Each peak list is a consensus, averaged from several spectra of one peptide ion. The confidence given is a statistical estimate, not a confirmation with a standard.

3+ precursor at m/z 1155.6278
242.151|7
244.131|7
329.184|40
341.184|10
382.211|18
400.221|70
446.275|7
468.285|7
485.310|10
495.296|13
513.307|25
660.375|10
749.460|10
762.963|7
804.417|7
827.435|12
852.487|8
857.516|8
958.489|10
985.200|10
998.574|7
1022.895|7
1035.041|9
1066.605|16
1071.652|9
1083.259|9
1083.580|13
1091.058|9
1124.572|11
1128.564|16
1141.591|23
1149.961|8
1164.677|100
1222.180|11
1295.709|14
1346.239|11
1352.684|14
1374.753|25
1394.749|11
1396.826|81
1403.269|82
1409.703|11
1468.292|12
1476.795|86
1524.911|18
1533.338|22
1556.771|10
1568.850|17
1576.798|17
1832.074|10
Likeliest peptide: SLQALFGGTFDPVHYGHLKPVETLANLIGLTR
How sure: almost certain, 99%
Chemical formula: C160H250N42O44
Intensity explained: 79%
Backbone bonds with an ion: 17 of 31
Protein's organism: Escherichia coli
Ions assigned: 446.28: y4 | 857.52: y8 | 1071.65: y10 +TL | 1396.83: y13 +PVE | 1524.91: y14 +K | 762.96: y14(2+) | 1832.07: y17 +GHL | 1066.61: y19(2+) +HY | 1164.68: y21(2+) +PV | 1222.18: y22(2+) +D | 1295.71: y23(2+) +F | 1346.24: y24(2+) +T | 1374.75: y25(2+) +G | 1403.27: y26(2+) +G | 1476.80: y27(2+) +F | 1533.34: y28(2+) +L | 1568.85: y29(2+) +A | 329.18: b3 +SLQ | 400.22: b4 +A | 513.31: b5 +L | 660.38: b6 +F | 1035.04: b19(2+) | 1083.58: b20(2+) +P | 1394.75: y26-NH3(2+) | 1468.29: y27-NH3(2+) | 382.21: b4-H2O | 495.30: b5-H2O | 1124.57: b21-NH3(2+) | 485.31: a5 | 1149.96: precursor-NH3(3+) | 242.15: int LQ

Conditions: This one is from Escherichia coli. Peptides were fragmented with HCD.